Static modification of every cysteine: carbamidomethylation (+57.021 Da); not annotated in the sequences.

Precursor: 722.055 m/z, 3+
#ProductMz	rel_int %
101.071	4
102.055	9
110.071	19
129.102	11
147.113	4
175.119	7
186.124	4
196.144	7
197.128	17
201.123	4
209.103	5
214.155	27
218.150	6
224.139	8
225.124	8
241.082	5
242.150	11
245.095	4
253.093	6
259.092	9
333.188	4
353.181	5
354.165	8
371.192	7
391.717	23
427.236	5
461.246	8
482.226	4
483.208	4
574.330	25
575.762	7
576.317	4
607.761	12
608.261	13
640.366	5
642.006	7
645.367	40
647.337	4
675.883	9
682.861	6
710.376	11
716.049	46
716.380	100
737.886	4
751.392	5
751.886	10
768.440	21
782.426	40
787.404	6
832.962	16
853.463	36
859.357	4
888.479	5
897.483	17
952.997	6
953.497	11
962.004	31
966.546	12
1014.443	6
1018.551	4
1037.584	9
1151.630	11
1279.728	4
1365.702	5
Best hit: QLEEEGKAKNALAHALQSAR (prob. 99%)
Modifications: none
Elemental formula: C91H154N30O31
Intensity explained: 85%
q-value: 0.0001
Protein match: Myosin-6 (MYH6, P13533)
Measured neutral mass: 2163.143 Da
Peak assignments: y1 (175.119), y3 (333.188), y4 (461.246), y5 (574.330), y6 (645.367), y7 (782.426), y7(2+) (391.717), y8 (853.463), y8(2+) (427.236), y9 (966.546), y10 (1037.584), y11 (1151.630), y11(2+) (576.317), y12 (1279.728), y12(2+) (640.366), y13(2+) (675.883), y15(2+) (768.440), y16(2+) (832.962), y17(2+) (897.483), y18(2+) (962.004), y19(2+) (1018.551), b2 (242.150), b3 (371.192), y17-H2O(2+) (888.479), y18-H2O(2+) (952.997), y18-NH3(2+) (953.497), b2-H2O (224.139), b2-NH3 (225.124), b3-H2O (353.181), b3-NH3 (354.165), b4-H2O (482.226), b4-NH3 (483.208), b12-H2O(2+) (647.337), b13-NH3 (1365.702), b13-H2O(2+) (682.861), b14-H2O(2+) (751.392), b14-NH3(2+) (751.886), b15-NH3(2+) (787.404), a1 (101.071), a2 (214.155), parent-H2O(3+) (716.049), parent-NH3(3+) (716.380), int GK (186.124), int AH (209.103), int EE-H2O (241.082), int EE (259.092), imm. E (102.055), imm. H (110.071)

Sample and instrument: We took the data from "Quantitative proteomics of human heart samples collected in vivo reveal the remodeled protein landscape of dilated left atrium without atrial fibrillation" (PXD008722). The origin of the sample is Homo sapiens. Experimental condition: material: right atrium biopsy; clinical group: mitral valve regurgitation; fraction: 6. The proteins were cleaved with trypsin. Instrument and fragmentation method: Q Exactive, HCD.